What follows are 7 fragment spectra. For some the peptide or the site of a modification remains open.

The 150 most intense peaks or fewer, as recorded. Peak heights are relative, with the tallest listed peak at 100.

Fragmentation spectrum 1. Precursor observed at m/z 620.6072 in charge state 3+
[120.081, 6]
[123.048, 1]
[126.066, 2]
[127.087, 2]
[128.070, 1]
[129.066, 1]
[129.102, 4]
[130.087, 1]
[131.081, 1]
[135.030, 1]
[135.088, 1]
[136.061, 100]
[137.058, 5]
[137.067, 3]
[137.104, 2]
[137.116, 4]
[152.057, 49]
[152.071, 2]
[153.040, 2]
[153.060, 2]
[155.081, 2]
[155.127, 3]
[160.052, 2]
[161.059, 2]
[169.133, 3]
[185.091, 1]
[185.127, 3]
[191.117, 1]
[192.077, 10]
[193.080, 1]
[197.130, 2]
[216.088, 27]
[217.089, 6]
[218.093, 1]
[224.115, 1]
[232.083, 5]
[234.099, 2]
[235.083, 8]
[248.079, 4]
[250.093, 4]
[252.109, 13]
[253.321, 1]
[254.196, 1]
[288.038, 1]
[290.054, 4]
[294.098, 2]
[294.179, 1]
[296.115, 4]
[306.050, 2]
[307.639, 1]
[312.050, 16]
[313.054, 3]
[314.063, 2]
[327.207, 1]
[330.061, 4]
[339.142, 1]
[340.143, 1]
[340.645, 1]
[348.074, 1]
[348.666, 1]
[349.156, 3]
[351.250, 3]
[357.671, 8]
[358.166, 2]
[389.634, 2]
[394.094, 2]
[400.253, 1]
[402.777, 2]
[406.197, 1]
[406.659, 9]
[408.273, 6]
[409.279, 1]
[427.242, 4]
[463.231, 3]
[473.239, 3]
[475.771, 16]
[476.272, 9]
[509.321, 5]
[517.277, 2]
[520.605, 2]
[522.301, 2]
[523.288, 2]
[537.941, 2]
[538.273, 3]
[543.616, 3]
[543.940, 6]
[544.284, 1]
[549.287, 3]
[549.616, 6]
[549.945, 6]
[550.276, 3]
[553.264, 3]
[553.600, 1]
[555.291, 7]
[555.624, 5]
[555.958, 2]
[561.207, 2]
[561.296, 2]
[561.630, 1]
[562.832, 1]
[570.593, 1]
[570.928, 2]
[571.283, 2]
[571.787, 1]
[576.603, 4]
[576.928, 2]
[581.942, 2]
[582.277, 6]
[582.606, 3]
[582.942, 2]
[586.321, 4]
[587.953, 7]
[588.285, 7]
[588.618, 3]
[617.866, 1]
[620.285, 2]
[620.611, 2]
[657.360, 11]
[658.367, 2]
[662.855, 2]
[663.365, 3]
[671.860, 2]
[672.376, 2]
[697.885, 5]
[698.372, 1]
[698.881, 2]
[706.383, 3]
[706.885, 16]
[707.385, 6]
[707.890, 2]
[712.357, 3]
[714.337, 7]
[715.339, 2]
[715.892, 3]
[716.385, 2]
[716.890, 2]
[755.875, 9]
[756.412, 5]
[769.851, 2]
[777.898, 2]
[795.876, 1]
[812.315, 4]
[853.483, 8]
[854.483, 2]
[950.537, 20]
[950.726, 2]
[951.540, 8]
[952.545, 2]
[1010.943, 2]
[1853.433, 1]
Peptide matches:
* NHS[Phospho]GSR[Label:13C(6)15N(4)]T[Phospho]PPVALNSSR[Label:13C(6)15N(4)] (about even, 45%)
* NHS[Phospho]GS[Phospho]R[Label:13C(6)15N(4)]TPPVALNSSR[Label:13C(6)15N(4)] (less likely, 35%)
* NHSGS[Phospho]R[Label:13C(6)15N(4)]T[Phospho]PPVALNSSR[Label:13C(6)15N(4)] (less likely, 20%)
Same sequence; the site is what is uncertain.
Fragment ions, taking the likeliest candidate: 950.54 [y9], 475.77 [y9++], 252.11 [b2], 657.36 [y6], 476.27 [y9++ isotope], 406.66 [b7-H3PO4++], 755.88 [y14-H3PO4++], 235.08 [b2-NH3], 853.48 [y8], 951.54 [y9 isotope], 587.95 [prec-H3PO4+++], 588.29 [prec-H3PO4+++ isotope], 756.41 [y7], 812.32 [b7-H3PO4], 427.24 [y8++], 586.32 [y5], 185.13 [y1], 473.24 [y4], 588.62 [prec-H3PO4+++ 2nd isotope], 712.36 [y13-H2O++], 952.55 [y9 2nd isotope], 672.38 [y13-H3PO4++], 658.37 [y6 isotope], 620.61 [prec+++], 234.10 [b2-H2O], 854.48 [y8 isotope], 224.12 [a2], 294.18 [internal-PPV], 128.07 [y2-NH3++]

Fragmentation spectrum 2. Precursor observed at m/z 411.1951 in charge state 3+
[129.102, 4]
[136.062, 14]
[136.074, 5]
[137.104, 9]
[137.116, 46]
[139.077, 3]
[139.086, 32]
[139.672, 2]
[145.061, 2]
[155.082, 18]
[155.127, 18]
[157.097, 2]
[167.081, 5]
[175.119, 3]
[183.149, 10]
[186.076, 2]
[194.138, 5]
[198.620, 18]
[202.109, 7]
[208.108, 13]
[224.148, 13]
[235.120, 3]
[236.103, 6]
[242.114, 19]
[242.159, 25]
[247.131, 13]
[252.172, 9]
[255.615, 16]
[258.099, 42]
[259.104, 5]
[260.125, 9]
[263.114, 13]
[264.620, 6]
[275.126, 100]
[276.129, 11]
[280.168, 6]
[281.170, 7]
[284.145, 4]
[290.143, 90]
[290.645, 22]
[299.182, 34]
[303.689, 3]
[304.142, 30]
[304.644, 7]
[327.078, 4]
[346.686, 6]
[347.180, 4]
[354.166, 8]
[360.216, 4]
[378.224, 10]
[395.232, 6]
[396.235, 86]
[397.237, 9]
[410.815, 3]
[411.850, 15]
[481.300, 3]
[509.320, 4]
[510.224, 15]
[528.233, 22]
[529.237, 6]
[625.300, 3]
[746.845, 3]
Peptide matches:
* HHPSS[Phospho]PLPGSK[Label:13C(6)15N(2)] (more likely than not, 65%)
* HHPS[Phospho]SPLPGSK[Label:13C(6)15N(2)] (less likely, 35%)
Same sequence; the site is what is uncertain.
Fragment ions, taking the likeliest candidate: 275.13 [b2], 396.24 [y4], 137.12 [y1-H2O], 299.18 [y3], 242.16 [y2], 528.23 [b5-H3PO4], 242.11 [internal-PGS], 155.08 [internal-PG], 155.13 [y1], 198.62 [y4++], 224.15 [y2-H2O], 247.13 [a2], 276.13 [b2 isotope], 378.22 [y4-H2O], 397.24 [y4 isotope], 354.17 [b3-H2O], 281.17 [y3-H2O], 264.62 [b5-H3PO4++], 529.24 [b5-H3PO4 isotope], 509.32 [y5], 235.12 [internal-HP], 303.69 [y6++], 145.06 [internal-GS]

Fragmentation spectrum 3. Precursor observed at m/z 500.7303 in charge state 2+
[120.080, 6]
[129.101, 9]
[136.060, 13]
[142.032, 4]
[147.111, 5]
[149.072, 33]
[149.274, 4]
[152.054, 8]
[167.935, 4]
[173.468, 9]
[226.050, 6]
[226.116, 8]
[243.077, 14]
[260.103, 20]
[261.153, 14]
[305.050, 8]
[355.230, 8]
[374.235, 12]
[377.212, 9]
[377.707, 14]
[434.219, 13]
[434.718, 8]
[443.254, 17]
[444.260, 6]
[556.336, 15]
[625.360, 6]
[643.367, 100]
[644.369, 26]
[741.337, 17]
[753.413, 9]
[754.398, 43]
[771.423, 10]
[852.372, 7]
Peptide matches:
* MQSLS[Phospho]LNK (almost certain, 98%)
Fragment ions: 643.37 [y6-H3PO4], 644.37 [y6-H3PO4 isotope], 260.10 [b2], 443.25 [y4-H3PO4], 556.34 [y5-H3PO4], 261.15 [y2], 243.08 [b2-NH3], 374.24 [y3], 771.42 [y7-H3PO4], 129.10 [y1-H2O], 852.37 [y7-NH3], 444.26 [y4-H3PO4 isotope], 147.11 [y1]

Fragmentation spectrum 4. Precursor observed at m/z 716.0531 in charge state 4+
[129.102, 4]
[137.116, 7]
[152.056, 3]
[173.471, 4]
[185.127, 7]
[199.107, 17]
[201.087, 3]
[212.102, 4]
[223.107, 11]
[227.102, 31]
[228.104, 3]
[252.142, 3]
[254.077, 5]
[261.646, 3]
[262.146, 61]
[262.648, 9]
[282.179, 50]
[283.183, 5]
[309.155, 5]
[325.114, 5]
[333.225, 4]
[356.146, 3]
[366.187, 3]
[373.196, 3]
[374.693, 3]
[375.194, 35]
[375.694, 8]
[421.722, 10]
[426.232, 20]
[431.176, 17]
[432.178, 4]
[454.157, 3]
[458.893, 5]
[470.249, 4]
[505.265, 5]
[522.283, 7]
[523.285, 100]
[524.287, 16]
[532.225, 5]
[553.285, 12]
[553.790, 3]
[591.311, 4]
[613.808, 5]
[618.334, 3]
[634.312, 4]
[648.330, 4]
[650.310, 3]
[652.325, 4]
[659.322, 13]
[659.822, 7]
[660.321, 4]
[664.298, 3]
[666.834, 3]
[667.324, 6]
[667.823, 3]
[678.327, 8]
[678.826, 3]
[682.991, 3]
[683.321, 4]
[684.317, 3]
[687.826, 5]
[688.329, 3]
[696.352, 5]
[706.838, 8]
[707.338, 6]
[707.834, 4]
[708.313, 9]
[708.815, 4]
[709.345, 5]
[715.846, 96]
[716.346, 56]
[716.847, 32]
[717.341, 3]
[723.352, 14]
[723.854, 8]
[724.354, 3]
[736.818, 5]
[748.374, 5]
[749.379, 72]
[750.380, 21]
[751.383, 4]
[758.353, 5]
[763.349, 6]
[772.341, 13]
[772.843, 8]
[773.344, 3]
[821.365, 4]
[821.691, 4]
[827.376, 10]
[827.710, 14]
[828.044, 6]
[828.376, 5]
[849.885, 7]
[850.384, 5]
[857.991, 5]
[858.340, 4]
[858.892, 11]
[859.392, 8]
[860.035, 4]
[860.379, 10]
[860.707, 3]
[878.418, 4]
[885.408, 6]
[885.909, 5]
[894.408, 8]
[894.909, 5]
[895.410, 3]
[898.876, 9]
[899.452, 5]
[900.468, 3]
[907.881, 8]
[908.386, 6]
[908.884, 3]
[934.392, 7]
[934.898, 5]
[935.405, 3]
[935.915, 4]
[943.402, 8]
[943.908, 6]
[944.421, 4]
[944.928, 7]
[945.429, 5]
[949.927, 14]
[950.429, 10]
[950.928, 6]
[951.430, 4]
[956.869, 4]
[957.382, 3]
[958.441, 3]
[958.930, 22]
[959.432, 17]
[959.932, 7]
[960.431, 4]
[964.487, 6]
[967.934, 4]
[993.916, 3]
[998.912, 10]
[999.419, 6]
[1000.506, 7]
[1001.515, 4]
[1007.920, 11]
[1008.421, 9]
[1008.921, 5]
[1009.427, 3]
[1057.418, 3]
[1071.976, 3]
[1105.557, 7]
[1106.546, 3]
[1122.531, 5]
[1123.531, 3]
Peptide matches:
* R[Label:13C(6)15N(4)]R[Label:13C(6)15N(4)]EEGPPPPS[Phospho]PDGASS[Phospho]DAEPEPPSGR[Label:13C(6)15N(4)] (about even, 55%)
* R[Label:13C(6)15N(4)]R[Label:13C(6)15N(4)]EEGPPPPS[Phospho]PDGAS[Phospho]SDAEPEPPSGR[Label:13C(6)15N(4)] (about even, 45%)
Same sequence; the site is what is uncertain.
Fragment ions, taking the likeliest candidate: 523.29 [y5], 749.38 [y7], 262.15 [y5++], 375.19 [y7++], 227.10 [internal-EP], 750.38 [y7 isotope], 426.23 [y4], 199.11 [internal-EP-CO], 524.29 [y5 isotope], 723.35 [b14-H3PO4++], 659.32 [b12-H3PO4++], 772.34 [b14++], 553.29 [b10-H3PO4++], 1007.92 [b19-H3PO4++], 421.72 [b7++], 262.65 [y5++ isotope], 1008.42 [b19-H3PO4++ isotope], 708.31 [b12++], 907.88 [b17-H3PO4++], 772.84 [b14++ isotope], 943.40 [b18-H3PO4++], 375.69 [y7++ isotope], 723.85 [b14-H3PO4++ isotope], 1105.56 [b10-H3PO4], 185.13 [y1], 944.93 [b18-H3PO4++ 3rd isotope], 659.82 [b12-H3PO4++ isotope], 908.39 [b17-H3PO4++ isotope], 943.91 [b18-H3PO4++ isotope], 1008.92 [b19-H3PO4++ 2nd isotope], 736.82 [b13++], 708.82 [b12++ isotope], 944.42 [b18-H3PO4++ 2nd isotope], 652.33 [y6], 648.33 [b5], 878.42 [y8], 751.38 [y7 2nd isotope], 956.87 [b17++], 634.31 [y6-H2O], 470.25 [b8++], 660.32 [b12-H3PO4++ 2nd isotope], 591.31 [b4], 333.23 [b2], 957.38 [b17++ isotope], 1106.55 [b10-H3PO4 isotope], 908.88 [b17-H3PO4++ 2nd isotope], 201.09 [internal-AE], 724.35 [b14-H3PO4++ 2nd isotope], 773.34 [b14++ 2nd isotope], 228.10 [internal-EP isotope], 356.15 [internal-EPE], 1009.43 [b19-H3PO4++ 3rd isotope], 553.79 [b10-H3PO4++ isotope], 366.19 [y7-H2O++], 373.20 [b6++]

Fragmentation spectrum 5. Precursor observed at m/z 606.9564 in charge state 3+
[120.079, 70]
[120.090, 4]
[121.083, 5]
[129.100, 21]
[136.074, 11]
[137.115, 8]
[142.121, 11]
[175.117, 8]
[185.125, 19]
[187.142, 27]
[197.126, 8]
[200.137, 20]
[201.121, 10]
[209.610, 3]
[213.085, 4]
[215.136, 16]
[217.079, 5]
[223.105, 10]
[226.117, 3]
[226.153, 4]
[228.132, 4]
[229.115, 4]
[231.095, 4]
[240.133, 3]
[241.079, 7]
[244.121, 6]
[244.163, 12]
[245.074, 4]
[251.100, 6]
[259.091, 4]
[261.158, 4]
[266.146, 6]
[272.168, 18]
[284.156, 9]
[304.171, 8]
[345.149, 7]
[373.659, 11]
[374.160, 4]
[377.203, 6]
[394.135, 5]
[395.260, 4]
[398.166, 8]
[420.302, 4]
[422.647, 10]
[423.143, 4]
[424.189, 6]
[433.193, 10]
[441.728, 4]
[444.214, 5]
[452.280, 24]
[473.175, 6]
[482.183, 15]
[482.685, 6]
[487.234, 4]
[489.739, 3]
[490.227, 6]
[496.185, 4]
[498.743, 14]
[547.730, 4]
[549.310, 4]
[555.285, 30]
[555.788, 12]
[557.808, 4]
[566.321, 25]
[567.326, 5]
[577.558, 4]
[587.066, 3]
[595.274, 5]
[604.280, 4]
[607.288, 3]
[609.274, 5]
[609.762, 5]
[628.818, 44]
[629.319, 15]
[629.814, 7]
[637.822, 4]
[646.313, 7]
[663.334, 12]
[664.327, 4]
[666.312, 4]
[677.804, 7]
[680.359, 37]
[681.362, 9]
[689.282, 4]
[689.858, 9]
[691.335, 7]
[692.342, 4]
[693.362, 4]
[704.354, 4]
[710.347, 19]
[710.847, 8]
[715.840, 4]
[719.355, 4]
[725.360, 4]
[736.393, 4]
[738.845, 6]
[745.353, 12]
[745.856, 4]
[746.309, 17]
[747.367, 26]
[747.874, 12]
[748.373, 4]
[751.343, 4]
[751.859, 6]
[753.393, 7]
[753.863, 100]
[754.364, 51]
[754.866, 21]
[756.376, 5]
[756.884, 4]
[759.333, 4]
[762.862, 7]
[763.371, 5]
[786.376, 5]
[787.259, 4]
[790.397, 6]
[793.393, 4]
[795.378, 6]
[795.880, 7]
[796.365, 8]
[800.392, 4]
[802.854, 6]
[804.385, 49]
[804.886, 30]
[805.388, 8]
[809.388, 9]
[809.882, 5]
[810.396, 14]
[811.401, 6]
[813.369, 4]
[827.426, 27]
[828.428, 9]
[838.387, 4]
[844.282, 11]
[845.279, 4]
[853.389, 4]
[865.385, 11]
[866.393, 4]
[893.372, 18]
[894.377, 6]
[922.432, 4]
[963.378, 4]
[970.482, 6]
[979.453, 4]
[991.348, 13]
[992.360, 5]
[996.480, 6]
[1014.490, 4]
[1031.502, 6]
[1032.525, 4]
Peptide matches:
* ITSYFLNEGS[Phospho]QARPR (almost certain, 99%)
Fragment ions: 753.86 [y13-H3PO4++], 120.08 [imm(F)], 754.36 [y13-H3PO4++ isotope], 804.39 [y14-H3PO4++], 628.82 [y11-H3PO4++], 555.29 [y10-H3PO4++], 804.89 [y14-H3PO4++ isotope], 187.14 [a2], 754.87 [y13-H3PO4++ 2nd isotope], 200.14 [internal-LN-CO], 710.35 [y12-H3PO4++], 272.17 [y2], 215.14 [b2], 629.32 [y11-H3PO4++ isotope], 498.74 [y9-H3PO4++], 555.79 [y10-H3PO4++ isotope], 136.07 [imm(Y)], 223.11 [internal-SY-CO], 284.16 [b3-H2O], 710.85 [y12-H3PO4++ isotope], 197.13 [b2-H2O], 805.39 [y14-H3PO4++ 2nd isotope], 175.12 [y1], 398.17 [internal-SYF], 629.81 [y11-H3PO4++ 2nd isotope], 677.80 [y11++], 753.39 [y7-H3PO4], 377.20 [y7-H3PO4++], 996.48 [y9-H3PO4], 251.10 [internal-SY], 802.85 [y13++], 121.08 [imm(F) isotope], 595.27 [y10-H2O++], 759.33 [y12++], 228.13 [internal-LN], 963.38 [y8-NH3], 441.73 [y8-H3PO4++], 853.39 [y14++], 604.28 [y10++], 547.73 [y9++], 261.16 [internal-FL]

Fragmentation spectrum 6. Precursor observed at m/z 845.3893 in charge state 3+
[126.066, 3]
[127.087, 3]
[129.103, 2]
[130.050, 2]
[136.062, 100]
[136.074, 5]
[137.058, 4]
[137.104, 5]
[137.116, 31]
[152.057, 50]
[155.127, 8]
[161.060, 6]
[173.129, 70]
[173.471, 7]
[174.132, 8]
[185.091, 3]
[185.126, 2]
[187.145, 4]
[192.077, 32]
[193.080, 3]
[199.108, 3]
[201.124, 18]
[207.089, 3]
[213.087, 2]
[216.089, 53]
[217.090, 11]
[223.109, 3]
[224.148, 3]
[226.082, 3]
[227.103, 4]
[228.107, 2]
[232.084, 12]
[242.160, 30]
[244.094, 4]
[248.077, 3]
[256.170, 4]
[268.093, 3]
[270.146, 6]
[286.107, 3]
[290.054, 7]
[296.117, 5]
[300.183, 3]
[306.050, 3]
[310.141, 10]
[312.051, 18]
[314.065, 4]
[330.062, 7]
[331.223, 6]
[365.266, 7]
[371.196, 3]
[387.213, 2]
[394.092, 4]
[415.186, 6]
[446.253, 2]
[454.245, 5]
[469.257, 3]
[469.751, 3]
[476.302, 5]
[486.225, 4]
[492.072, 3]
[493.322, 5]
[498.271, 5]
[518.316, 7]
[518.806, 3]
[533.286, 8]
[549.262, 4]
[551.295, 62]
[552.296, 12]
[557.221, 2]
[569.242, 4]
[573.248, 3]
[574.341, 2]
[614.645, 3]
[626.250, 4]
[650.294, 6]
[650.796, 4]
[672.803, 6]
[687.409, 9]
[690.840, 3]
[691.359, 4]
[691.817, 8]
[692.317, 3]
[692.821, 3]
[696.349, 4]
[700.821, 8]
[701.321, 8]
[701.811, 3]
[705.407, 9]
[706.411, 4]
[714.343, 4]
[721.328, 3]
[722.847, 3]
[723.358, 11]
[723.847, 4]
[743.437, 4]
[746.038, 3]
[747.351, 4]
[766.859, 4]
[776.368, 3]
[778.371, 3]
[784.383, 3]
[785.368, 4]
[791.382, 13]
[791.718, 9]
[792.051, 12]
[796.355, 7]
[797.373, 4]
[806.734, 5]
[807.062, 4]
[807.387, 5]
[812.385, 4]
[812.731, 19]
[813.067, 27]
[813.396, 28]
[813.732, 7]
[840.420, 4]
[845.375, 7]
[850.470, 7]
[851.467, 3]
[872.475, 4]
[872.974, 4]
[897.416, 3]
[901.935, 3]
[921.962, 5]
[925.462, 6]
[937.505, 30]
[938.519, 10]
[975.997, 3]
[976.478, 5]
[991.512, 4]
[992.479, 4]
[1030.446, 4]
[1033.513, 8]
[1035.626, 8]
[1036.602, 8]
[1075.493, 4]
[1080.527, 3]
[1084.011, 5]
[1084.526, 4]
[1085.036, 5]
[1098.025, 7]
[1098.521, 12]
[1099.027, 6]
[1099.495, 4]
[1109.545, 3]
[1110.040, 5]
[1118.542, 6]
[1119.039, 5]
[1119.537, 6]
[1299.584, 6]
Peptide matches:
* SLS[Phospho]TDTSR[Label:13C(6)15N(4)]QESDTVSYK[Label:13C(6)15N(2)]PPDSK[Label:13C(6)15N(2)] (highly likely, 90%)
* SLST[Phospho]DTSR[Label:13C(6)15N(4)]QESDTVSYK[Label:13C(6)15N(2)]PPDSK[Label:13C(6)15N(2)] (less likely, 10%)
Same sequence; the site is what is uncertain.
Fragment ions, taking the likeliest candidate: 173.13 [a2], 551.30 [y5], 137.12 [y1-H2O], 242.16 [y2], 937.51 [y8], 813.40 [prec-H3PO4+++ 2nd isotope], 813.07 [prec-H3PO4+++ isotope], 812.73 [prec-H3PO4+++], 201.12 [b2], 1098.52 [b20-H3PO4++ isotope], 552.30 [y5 isotope], 310.14 [internal-PPD], 938.52 [y8 isotope], 687.41 [y6], 533.29 [y5-H2O], 700.82 [b13-H3PO4++], 174.13 [a2 isotope], 701.32 [b13-H3PO4++ isotope], 1036.60 [y9], 155.13 [y1], 1033.51 [y18++], 850.47 [y7], 813.73 [prec-H3PO4+++ 3rd isotope], 1098.03 [b20-H3PO4++], 1118.54 [y20-H3PO4++], 270.15 [b3-H3PO4], 1099.03 [b20-H3PO4++ 2nd isotope], 331.22 [internal-K[Label:13C(6)15N(2)]PP], 1299.58 [b12-H3PO4], 1119.54 [y20-H3PO4++ 2nd isotope], 925.46 [y16++], 650.29 [b12-H3PO4++], 1084.01 [y19++], 1119.04 [y20-H3PO4++ isotope], 454.25 [y4], 136.07 [imm(Y)], 1085.04 [y19++ 2nd isotope], 549.26 [b10-H3PO4++], 650.80 [b12-H3PO4++ isotope], 992.48 [b17++], 840.42 [b8-H3PO4], 1084.53 [y19++ isotope], 486.23 [b5-H3PO4], 1075.49 [y19-NH3++], 1080.53 [b19-H2O++], 469.26 [y8++], 371.20 [b4-H3PO4], 518.81 [y9++], 851.47 [y7 isotope], 976.00 [y17++], 224.15 [y2-H2O], 469.75 [y8++ isotope], 701.81 [b13-H3PO4++ 2nd isotope], 387.21 [internal-SYK[Label:13C(6)15N(2)]], 446.25 [internal-K[Label:13C(6)15N(2)]PPD]

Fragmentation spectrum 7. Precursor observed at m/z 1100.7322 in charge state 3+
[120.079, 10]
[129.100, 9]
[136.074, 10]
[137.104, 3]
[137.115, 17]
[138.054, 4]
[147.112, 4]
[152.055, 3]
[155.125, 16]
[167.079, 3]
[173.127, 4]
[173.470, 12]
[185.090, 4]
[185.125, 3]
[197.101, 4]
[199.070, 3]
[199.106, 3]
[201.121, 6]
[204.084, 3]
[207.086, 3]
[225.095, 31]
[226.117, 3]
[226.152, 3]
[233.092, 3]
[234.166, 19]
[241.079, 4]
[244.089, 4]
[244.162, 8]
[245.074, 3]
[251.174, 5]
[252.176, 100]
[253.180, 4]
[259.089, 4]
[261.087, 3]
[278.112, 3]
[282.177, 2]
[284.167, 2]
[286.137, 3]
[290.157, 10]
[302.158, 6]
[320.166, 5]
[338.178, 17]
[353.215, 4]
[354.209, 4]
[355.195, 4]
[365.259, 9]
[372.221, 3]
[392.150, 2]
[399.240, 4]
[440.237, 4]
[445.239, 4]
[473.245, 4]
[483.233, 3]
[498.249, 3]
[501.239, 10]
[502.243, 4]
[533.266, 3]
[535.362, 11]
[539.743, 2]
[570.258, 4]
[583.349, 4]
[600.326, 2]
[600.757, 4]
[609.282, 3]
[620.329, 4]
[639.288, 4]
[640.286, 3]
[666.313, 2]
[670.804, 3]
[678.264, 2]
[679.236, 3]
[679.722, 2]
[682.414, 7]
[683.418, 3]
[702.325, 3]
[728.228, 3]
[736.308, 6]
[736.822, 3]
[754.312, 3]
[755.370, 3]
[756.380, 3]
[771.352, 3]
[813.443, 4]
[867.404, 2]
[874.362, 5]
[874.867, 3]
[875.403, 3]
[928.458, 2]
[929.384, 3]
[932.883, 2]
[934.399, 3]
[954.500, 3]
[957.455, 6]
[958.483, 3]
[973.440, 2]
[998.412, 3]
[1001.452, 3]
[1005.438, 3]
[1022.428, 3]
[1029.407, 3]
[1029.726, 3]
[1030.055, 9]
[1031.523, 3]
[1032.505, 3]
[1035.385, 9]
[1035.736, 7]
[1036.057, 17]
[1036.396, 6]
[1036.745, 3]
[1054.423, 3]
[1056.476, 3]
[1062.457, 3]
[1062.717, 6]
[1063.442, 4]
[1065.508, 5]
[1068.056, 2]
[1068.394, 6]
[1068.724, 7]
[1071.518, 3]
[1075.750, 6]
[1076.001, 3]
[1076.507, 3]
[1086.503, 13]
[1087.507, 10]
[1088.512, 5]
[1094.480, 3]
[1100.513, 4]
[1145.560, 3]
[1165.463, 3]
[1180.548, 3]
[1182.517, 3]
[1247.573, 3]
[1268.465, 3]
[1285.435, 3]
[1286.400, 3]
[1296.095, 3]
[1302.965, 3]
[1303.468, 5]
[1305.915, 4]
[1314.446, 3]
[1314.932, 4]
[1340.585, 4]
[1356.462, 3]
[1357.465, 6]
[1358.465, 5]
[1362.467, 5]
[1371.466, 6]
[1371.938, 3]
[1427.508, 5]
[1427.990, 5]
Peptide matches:
* HSIYS[Phospho]S[Phospho]DEDDEDFEMC[Carbamidomethyl]DHDYDGLLPK[Label:13C(6)15N(2)] (almost certain, 99%)
Fragment ions: 252.18 [y2], 225.10 [b2], 234.17 [y2-H2O], 338.18 [b3], 137.12 [y1-H2O], 155.13 [y1], 535.36 [y5], 136.07 [imm(Y)], 501.24 [b4], 120.08 [imm(F)], 365.26 [y3], 1068.72 [prec-H3PO4+++ 2nd isotope], 1068.39 [prec-H3PO4+++ isotope], 201.12 [internal-SI], 736.31 [y12++], 874.36 [y14++], 320.17 [b3-H2O], 570.26 [b5-H3PO4], 1340.59 [y11], 253.18 [y2 isotope], 473.25 [a4], 502.24 [b4 isotope], 173.13 [internal-SI-CO], 813.44 [y7], 197.10 [a2], 207.09 [b2-H2O], 483.23 [b4-H2O], 245.07 [internal-DE], 874.87 [y14++ isotope], 1180.55 [y10], 736.82 [y12++ isotope], 728.23 [b12-H3PO4++], 233.09 [internal-EM-CO], 286.14 [internal-DGL], 261.09 [internal-EM], 533.27 [y9++], 1068.06 [prec-H3PO4+++]

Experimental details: The sample originates from Homo sapiens. Data were collected on Orbitrap Fusion.